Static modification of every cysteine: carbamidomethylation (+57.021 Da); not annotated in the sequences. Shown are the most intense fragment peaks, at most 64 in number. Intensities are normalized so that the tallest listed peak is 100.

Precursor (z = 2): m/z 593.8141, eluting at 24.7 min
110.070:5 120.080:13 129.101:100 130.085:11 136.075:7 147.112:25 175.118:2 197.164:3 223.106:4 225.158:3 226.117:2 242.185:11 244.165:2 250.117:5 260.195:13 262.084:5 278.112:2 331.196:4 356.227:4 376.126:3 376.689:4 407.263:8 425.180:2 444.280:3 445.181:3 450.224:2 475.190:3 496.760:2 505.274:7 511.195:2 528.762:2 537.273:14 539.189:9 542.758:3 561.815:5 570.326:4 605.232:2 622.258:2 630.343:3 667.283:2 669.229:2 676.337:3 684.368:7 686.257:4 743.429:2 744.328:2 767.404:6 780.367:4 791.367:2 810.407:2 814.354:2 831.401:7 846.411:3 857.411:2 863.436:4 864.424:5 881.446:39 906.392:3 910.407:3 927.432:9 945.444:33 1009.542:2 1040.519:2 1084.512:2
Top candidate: LKNM[Oxidation]NYFLK - confident, 99%
Precursor mass error: -6.7 ppm
Cleavages seen: 8 of 8
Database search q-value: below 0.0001
Protein: DNA mismatch repair protein MutS domain protein (Fjoh_2913, A5FFT2)
Location: 403-411
Organism: Flavobacterium johnsoniae
Fragment assignments:
mz,ion
129.10,y1-H2O
881.45,y7-CH4SO
945.44,y7
147.11,y1
537.27,y8++
120.08,imm(F)
260.20,y2
242.19,b2
130.09,y1-NH3
539.19,NM[Oxidation]NY internal
927.43,b7
407.26,y3
505.27,y8-CH4SO++
136.08,imm(Y)
831.40,y6
684.37,y5
767.40,y6-CH4SO
561.82,precursor-CH4SO++
356.23,b3
570.33,y4
780.37,b6
863.44,b7-CH4SO
376.13,NM[Oxidation]N internal
225.16,b2-NH3
910.41,b7-NH3
425.18,NYF internal
528.76,y8-NH3++
1040.52,b8
1009.54,y8-CH4SO

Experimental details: Sample organism: Flavobacterium johnsoniae UW101. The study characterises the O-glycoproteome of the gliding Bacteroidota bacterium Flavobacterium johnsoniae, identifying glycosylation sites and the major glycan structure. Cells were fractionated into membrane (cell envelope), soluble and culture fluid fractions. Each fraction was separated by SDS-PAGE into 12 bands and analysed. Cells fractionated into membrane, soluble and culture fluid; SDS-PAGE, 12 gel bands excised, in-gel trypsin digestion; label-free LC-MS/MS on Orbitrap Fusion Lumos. Digestion was done with trypsin. The peptides were measured on Orbitrap Fusion Lumos.